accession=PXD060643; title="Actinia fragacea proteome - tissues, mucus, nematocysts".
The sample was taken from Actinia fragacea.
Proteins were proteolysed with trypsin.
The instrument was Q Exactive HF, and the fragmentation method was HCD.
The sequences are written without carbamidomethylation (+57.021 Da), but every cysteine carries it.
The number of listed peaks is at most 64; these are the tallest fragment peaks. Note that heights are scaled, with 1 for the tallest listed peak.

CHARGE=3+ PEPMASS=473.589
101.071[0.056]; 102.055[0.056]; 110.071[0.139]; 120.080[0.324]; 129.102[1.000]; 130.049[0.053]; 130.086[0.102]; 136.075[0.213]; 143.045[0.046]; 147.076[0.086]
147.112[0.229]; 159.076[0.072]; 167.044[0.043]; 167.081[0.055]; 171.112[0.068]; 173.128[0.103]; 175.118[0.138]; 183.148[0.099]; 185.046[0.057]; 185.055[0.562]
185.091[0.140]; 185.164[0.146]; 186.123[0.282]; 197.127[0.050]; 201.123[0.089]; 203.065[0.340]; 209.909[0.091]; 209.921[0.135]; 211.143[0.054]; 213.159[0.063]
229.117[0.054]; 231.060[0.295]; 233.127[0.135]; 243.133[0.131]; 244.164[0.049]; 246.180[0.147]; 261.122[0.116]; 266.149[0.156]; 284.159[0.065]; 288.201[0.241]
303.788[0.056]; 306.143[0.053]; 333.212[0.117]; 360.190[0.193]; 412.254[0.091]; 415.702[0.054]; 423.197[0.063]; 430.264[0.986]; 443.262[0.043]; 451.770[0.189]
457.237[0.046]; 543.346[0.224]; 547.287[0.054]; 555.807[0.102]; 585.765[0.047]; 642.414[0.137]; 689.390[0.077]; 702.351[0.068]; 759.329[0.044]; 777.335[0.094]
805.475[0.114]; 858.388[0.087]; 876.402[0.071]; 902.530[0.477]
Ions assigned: y1 +K (147.112), y2 +V (246.180), y3 +S (333.212), y4 +P (430.264), y5 +L (543.346), y6 +V (642.414), y7 +Y (805.475), y8 +P (902.530), y8^2 (451.770), b2 +DD (231.060), b7 (777.335), b8 +V (876.402), y1-H2O (129.102), y1-NH3 (130.086), y4-H2O (412.254), b7-H2O (759.329), b8-H2O (858.388), a2 (203.065), internal-TG (159.076), internal-PS-H2O (167.081), internal-LP-CO (183.148), internal-PS (185.091), internal-VL-CO (185.164), internal-GK (186.123), internal-LP (211.143), internal-VL (213.159), internal-PY-CO (233.127), internal-PY (261.122), internal-PSV-H2O (266.149), internal-PSV (284.159), internal-PYV (360.190), Imm-Y (136.075)
Likeliest peptide: DDTGKPYVLPSVK
ID confidence: 99%
Modifications: none
Chemical formula: C64H103N15O21
Calculated mass: 1417.7453 Da
Explained intensity: 67%
Bond coverage: 9 of 12
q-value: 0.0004
Source protein: Aspartate aminotransferase, mitochondrial (LOC116288528, A0A6P8H6T5)
Location: 65-77
Neutral mass: 1417.745 Da
Order not fixed by the main ion series: T3-K5